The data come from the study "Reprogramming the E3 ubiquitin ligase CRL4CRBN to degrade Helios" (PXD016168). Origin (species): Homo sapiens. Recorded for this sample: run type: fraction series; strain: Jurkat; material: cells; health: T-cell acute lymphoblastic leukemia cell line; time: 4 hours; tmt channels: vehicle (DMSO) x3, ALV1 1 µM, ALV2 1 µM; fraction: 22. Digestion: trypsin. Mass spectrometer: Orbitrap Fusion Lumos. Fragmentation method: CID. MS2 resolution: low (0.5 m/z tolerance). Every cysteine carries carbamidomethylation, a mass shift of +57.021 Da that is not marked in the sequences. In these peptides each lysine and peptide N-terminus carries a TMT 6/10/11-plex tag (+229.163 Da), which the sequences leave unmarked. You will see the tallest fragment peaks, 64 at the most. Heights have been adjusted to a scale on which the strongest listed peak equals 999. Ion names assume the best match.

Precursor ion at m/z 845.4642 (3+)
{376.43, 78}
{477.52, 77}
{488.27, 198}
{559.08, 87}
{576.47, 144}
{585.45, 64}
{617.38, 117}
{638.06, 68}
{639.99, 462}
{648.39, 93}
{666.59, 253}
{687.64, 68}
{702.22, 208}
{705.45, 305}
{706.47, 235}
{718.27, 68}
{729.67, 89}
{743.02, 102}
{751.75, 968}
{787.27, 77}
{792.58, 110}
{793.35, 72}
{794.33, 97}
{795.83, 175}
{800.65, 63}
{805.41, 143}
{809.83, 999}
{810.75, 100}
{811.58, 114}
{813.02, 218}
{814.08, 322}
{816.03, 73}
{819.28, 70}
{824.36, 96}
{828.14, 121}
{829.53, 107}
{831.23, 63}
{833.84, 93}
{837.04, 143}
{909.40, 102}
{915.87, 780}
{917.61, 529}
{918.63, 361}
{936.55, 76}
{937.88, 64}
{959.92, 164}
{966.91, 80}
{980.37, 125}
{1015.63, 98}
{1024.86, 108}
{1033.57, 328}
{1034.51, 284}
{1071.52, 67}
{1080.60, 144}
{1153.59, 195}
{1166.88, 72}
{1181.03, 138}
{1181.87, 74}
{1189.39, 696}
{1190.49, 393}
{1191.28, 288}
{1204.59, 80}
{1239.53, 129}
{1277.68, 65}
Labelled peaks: 376.43 (y1 +K), 477.52 (y2 +T), 576.47 (y3 +V), 705.45 (y4 +E), 917.61 (y6 +PN[+0.9840]), 638.06 (y7^2 +K), 666.59 (y8^2 +G), 702.22 (y9^2 +A), 751.75 (y10^2 +V), 909.40 (y13^2 +SID), 959.92 (y14^2 +T), 488.27 (b2 +EE), 617.38 (b3 +E), 718.27 (b4 +T), 805.41 (b5 +S), 1033.57 (b7 +ID), 809.83 (b11^2), 915.87 (b13^2 +PN[+0.9840]), 980.37 (b14^2 +E), 687.64 (y4-H2O), 918.63 (y6 M+1)
Top hit: EEETSIDVAGKPN[+0.9840]EVTK
P(correct): 0.98
Modifications: deamidation on N13
Error: -0.9 ppm
Explained intensity: 49%
From protein: Monocarboxylate transporter 1 (SLC16A1, P53985)
Protein positions: 463-479
Protein's organism: Homo sapiens
Observed mass: 2533.371 Da